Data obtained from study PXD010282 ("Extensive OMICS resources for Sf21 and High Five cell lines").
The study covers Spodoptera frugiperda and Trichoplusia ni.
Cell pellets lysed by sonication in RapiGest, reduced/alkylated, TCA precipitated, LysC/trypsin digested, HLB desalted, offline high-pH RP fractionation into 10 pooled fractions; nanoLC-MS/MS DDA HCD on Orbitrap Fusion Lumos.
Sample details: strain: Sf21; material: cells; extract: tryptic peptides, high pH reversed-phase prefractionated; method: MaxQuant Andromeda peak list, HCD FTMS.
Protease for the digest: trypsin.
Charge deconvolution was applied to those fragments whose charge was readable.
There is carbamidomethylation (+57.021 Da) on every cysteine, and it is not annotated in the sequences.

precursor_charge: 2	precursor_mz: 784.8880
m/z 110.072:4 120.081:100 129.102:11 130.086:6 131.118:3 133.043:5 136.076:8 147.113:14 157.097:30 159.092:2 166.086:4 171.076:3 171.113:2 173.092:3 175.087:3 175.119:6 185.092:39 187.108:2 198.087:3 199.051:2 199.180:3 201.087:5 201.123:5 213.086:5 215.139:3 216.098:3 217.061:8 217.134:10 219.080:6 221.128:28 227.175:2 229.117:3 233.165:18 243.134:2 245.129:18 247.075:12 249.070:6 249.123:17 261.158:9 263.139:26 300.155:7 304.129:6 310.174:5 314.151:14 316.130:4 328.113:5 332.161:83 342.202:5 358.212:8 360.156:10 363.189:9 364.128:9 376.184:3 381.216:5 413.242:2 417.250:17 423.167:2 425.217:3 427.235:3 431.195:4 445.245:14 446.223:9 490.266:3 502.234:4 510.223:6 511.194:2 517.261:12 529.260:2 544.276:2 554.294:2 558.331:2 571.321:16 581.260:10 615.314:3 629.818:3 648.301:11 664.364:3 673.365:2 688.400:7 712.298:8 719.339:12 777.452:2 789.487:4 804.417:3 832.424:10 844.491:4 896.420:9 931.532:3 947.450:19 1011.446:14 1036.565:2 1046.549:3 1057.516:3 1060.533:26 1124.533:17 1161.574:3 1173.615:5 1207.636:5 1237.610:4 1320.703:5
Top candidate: SPFIIDLAMAM[+15.9949]SEK
Assignment confidence: firm
Modifications: oxidation on M11; Error: -0.7 ppm; Matched intensity: 67%; Bonds covered: 10 of 13; Observed mass: 1567.761 Da; Residues the ladder does not order: S1-P2, L7-A8, S12-E13
Peaks accounted for:
mz,ion
120.081,Imm-F
332.161,b3+
185.092,b2+
157.097,a2+
1060.533,y10-CH4SO+
947.450,y9-CH4SO+
245.129,internal PF
233.165,internal FI-CO
417.250,a4+
1124.533,y10+
445.245,b4+
314.151,b3-H2O+
1011.446,y9+
147.113,y1+
719.339,y7-CH4SO+
517.261,y5-CH4SO+
129.102,y1-H2O+
648.301,y6-CH4SO+
581.260,y5+
217.134,internal PF-CO
832.424,y8-CH4SO+
446.223,y4-CH4SO+
261.158,internal FI
363.189,y3+
896.420,y8+
358.212,internal PFI
712.298,y6+
300.155,internal DLA
130.086,y1-NH3+
219.080,internal AM[+15.9949]
510.223,y4+
1173.615,y11-CH4SO+
201.123,internal ID-CO
342.202,internal IID
431.195,internal DLAM
1237.610,y11+
229.117,internal ID
427.235,b4-H2O+
199.180,internal II-CO
413.242,internal IDLA
227.175,internal II
673.365,b6+
558.331,b5+